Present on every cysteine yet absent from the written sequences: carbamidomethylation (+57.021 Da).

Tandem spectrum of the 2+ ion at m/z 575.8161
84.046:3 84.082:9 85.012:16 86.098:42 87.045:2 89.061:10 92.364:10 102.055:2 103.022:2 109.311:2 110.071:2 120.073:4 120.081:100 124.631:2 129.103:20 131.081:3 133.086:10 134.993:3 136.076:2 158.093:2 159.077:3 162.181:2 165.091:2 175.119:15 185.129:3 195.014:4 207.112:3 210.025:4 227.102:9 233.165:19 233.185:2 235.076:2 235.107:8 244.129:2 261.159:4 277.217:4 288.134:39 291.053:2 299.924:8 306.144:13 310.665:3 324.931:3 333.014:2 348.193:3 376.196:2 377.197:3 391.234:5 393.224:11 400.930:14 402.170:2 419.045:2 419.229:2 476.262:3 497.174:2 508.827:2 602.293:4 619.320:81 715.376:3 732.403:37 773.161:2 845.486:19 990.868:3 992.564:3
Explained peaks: 175.119 (y1 +R) | 393.224 (y3 +FA) | 619.320 (y5 +PE) | 732.403 (y6 +L) | 845.486 (y7 +I) | 992.564 (y8 +F) | 159.077 (b2 +AS) | 306.144 (b3 +F) | 419.229 (b4 +I) | 158.093 (y1-NH3) | 376.196 (y3-NH3) | 602.293 (y5-NH3) | 715.376 (y6-NH3) | 288.134 (b3-H2O) | 131.081 (a2) | 391.234 (a4) | 207.112 (internal SF-CO) | 227.102 (internal PE) | 233.165 (internal FI-CO) | 235.107 (internal SF) | 261.159 (internal FI) | 348.193 (internal SFI) | 84.046 (imm. E-H2O) | 86.098 (imm. L/I) | 102.055 (imm. E) | 120.081 (imm. F)
Rank 1: ASFILPEFAR
How sure: near certain, 99%
PTMs: none; Formula: C55H83N13O14; Monoisotopic mass: 1149.6182 Da; Matched intensity: 72%; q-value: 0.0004; Protein: Spermidine synthase (srm, A0A1S3ME06); Residues: 274-283; Organism: Salmo salar; Observed mass: 1149.618 Da

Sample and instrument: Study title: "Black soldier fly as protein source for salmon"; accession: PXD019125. Organism: Salmo salar. Sample conditions: material: skin mucus; time: 7 weeks of feeding. Enzyme: trypsin. Instrument and fragmentation method: Q Exactive, HCD.